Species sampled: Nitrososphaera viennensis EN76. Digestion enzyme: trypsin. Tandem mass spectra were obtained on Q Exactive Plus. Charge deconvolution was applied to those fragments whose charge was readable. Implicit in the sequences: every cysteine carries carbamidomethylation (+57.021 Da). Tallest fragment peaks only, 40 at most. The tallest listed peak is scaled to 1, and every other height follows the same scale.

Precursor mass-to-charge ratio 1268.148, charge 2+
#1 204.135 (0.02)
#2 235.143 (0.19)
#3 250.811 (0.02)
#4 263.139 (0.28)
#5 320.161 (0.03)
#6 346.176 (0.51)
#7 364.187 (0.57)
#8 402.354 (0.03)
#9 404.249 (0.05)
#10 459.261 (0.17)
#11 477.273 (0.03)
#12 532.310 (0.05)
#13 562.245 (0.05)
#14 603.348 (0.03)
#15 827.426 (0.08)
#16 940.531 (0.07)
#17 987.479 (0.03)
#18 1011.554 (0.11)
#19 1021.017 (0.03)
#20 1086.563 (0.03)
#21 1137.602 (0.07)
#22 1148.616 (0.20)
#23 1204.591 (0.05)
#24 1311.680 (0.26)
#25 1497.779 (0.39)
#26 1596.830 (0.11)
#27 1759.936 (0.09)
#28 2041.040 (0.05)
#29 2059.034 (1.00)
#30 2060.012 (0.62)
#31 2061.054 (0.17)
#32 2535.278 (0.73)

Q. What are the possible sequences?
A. YVTLPDSYVSVYHALSHAGASIGK (confidence 0.99)

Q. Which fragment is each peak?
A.
y2+	204.135
a2+	235.143
b2+	263.139
b3-H2O+	346.176
b3+	364.187
y4+	404.249
b4-H2O+	459.261
b4+	477.273
y6+	532.310
y7+	603.348
y9+	827.426
y10+	940.531
y11+	1011.554
y20-H2O++	1021.017
y21++	1086.563
y12+	1148.616
y13+	1311.680
y15+	1497.779
y16+	1596.830
y17+	1759.936
y20-H2O+	2041.040
y20+	2059.034
p+	2535.278

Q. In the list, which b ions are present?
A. b2, b3 and b4.

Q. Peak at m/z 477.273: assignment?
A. Identity of m/z 477.273: b4+ - the first 4 residues (YVTL), charge 1+.